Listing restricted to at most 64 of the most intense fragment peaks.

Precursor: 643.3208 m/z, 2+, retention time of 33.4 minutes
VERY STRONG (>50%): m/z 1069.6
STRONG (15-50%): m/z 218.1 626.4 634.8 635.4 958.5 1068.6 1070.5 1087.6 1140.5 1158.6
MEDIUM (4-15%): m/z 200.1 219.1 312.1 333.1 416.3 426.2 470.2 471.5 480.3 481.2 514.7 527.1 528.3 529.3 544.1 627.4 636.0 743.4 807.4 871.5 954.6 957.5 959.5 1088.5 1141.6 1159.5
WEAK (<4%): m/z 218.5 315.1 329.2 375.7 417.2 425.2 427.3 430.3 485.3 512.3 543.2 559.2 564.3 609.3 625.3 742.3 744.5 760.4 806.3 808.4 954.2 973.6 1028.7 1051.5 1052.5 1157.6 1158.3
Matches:
  KAESQVYFDAK (99%)
Modifications: none | Elemental formula: C58H88N14O19 | Error: -6.2 ppm | Bonds covered: 7 of 10 | Protein: 60S ribosomal protein L13a (AB1Y20_004092, A0AB34J6X0) | Protein's organism: Prymnesium parvum | Precursor neutral mass: 1284.627 Da
Assigned peaks: 218.1 [y2 +AK]; 333.1 [y3 +D]; 480.3 [y4 +F]; 742.3 [y6 +VY]; 957.5 [y8 +SQ]; 1157.6 [y10 +AE]; 329.2 [b3 +KAE]; 416.3 [b4 +S]; 806.3 [b7 +QVY]; 1068.6 [b9 +FD]; 315.1 [y3-H2O]; 1140.5 [y10-NH3]; 312.1 [b3-NH3]; 527.1 [b5-NH3]; 1051.5 [b9-NH3]; 626.4 [b6-NH3 or y5-NH3]; 1141.6 [y10-NH3 iso1]

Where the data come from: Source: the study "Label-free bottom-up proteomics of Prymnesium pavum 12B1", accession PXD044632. Material from Prymnesium parvum was analysed. Sample conditions: strain: 12B1; material: lyophilized cell pellet; extract: tryptic peptides (urea/SDS lysate). Protease for the digest: trypsin. Spectra from Orbitrap Fusion, fragmentation method CID. Low-resolution MS/MS; allow 0.5 m/z on fragment masses.